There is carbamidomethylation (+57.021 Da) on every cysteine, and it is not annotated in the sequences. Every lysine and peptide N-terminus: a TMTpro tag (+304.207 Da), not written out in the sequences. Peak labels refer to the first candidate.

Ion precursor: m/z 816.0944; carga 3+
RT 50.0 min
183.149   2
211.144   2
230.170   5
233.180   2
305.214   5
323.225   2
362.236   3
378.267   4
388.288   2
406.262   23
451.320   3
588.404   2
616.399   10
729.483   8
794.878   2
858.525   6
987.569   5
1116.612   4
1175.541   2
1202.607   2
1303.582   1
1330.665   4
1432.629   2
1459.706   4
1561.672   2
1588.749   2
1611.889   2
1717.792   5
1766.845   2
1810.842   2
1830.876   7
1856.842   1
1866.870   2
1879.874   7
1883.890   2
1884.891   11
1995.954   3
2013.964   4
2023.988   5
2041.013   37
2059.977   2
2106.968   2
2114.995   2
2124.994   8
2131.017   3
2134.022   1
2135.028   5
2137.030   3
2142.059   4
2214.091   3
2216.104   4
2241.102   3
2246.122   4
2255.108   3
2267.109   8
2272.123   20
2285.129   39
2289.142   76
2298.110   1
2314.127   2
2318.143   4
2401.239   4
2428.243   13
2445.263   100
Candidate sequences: unidentified

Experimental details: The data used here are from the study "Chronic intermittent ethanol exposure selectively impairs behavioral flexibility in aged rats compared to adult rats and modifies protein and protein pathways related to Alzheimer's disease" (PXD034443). The origin of the sample is Rattus norvegicus. Digestion enzyme: trypsin. Acquisition instrument: Q Exactive HF.